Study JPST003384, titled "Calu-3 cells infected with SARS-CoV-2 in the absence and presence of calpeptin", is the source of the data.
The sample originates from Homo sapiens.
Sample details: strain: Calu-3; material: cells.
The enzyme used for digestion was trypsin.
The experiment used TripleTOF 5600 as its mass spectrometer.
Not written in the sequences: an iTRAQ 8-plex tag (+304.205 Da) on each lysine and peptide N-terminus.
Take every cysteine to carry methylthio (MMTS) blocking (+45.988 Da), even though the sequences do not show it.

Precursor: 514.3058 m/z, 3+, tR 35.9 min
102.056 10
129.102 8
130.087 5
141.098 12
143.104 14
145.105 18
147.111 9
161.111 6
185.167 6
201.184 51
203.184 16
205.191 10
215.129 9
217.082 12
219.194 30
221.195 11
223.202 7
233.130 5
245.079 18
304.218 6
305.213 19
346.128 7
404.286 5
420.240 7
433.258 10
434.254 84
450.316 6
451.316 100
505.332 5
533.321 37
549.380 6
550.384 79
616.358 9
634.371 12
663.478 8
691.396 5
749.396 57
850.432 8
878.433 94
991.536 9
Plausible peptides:
1. EVTDEIVK (firm)
Chemical formula: C54[13C]14H117N15[15N]2O22
Precursor mass error: -0.9 ppm
Explained intensity: 63%
Backbone bonds with an ion: 7 of 7
Protein match: Tryptophan--tRNA ligase, cytoplasmic (WARS1, P23381)
Organism: Homo sapiens
Observed mass: 1539.896 Da
Fragment matches:
102.056 10 imm(E)
129.102 8 none
130.087 5 none
141.098 12 none
143.104 14 none
145.105 18 none
147.111 9 none
161.111 6 none
185.167 6 none
201.184 51 none
203.184 16 none
205.191 10 none
215.129 9 none
217.082 12 int TD
219.194 30 none
221.195 11 none
223.202 7 none
233.130 5 none
245.079 18 none
304.218 6 none
305.213 19 whole tag
346.128 7 none
404.286 5 none
420.240 7 none
433.258 10 none
434.254 84 b1+
450.316 6 none
451.316 100 y1+
505.332 5 a2+
533.321 37 b2+
549.380 6 none
550.384 79 y2+
616.358 9 b3-H2O+
634.371 12 b3+
663.478 8 none
691.396 5 none
749.396 57 b4+
850.432 8 none
878.433 94 b5+
991.536 9 none